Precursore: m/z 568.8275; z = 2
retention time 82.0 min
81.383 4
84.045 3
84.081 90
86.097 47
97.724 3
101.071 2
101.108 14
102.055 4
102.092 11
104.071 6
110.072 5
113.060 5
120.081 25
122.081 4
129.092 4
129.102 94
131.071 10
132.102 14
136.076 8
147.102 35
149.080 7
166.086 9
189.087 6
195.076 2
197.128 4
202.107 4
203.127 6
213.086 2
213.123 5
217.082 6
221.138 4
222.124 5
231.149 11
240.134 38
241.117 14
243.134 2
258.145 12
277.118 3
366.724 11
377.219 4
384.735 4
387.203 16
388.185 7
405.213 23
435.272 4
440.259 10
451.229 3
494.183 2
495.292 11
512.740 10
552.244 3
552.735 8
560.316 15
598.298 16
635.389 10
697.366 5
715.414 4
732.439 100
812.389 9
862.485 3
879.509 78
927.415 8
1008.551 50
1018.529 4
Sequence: KEFPSILRF
Probability correct: 0.99
Elemental formula: C55H85N13O13 | Calculated monoisotopic mass: 1135.6390 Da | Intensity explained: 63% | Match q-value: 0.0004 | Source protein: Myeloid differentiation primary response protein MyD88 (MYD88, Q99836) | Protein positions: 262-270 | Observed mass: 1135.640 Da | Residues whose order the peaks leave open: S5-I6, L7-R8
Peak labels:
84.05  imm(E-H2O)
84.08  imm(K-NH3)
86.10  imm(L/I)
101.11  a1
102.06  imm(E)
120.08  imm(F)
166.09  y1
240.13  b2-H2O
241.12  b2-NH3
258.15  b2
277.12  int. EF
366.72  y6++
377.22  a3
387.20  b3-H2O
388.19  b3-NH3
405.21  b3
435.27  y3
440.26  y7++
560.32  prec-NH3++
635.39  y5
715.41  y6-NH3
732.44  y6
862.49  y7-NH3
879.51  y7
1008.55  y8

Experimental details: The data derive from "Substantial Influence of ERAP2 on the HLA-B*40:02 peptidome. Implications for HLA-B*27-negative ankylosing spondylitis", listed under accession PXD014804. Sample source (organism): Homo sapiens. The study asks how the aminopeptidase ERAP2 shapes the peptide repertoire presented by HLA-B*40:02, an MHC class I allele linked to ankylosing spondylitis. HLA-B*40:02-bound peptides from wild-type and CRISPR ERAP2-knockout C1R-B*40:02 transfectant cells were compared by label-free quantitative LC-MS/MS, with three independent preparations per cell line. The sample: strain: HMy2.C1R transfected with HLA-B*40:02; material: B lymphoblastoid cells; extract: HLA class I-bound peptides (W6/32 immunoaffinity, acid elution). Measurement was carried out with no protease digestion. Instrument = Q Exactive; fragmentation = HCD.